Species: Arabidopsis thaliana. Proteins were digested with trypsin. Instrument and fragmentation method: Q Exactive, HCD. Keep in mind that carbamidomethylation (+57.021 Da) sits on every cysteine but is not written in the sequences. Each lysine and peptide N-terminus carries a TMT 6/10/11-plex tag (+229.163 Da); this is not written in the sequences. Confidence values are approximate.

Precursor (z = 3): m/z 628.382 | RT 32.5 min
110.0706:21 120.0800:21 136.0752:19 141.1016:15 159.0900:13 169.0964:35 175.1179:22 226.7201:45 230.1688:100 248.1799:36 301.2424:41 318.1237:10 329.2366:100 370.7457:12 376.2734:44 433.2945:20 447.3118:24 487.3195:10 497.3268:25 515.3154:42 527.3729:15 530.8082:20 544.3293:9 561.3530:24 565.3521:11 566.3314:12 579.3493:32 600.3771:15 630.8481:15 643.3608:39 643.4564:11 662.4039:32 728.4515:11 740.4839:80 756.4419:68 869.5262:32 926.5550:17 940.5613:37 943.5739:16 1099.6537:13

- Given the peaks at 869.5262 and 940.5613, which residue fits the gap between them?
  The gap equals 71.0351 and corresponds to alanine (A), which has a residue mass of 71.0371.

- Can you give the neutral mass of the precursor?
  Evaluating 3 × (m/z − 1.00728) gives 1882.124 Da.

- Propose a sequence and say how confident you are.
  VQGEILAPALTNAK
Probability: 99%

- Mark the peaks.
  376.2734 = y1 | 447.3118 = y2 | 561.3530 = y3 | 662.4039 = y4 | 943.5739 = y7 | 329.2366 = b1 | 643.3608 = b4 | 756.4419 = b5 | 869.5262 = b6 | 940.5613 = b7 | 544.3293 = y3-NH3 | 926.5550 = y7-NH3 | 301.2424 = a1 | 728.4515 = a5 | 141.1016 = int AP-CO | 169.0964 = int AP | 230.1688 = whole tag

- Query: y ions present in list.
  y1, y2, y3, y4 and y7.

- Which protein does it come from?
  Probable transmembrane GTPase FZO-like, chloroplastic (FZL, Q1KPV0), residues 684 to 697 (not unique: other genes encoding it, 2).

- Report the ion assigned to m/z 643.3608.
  m/z: 643.3608 | Ion: b4 | Description: the first 4 residues (VQGE), charge 1+

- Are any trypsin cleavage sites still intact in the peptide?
  None.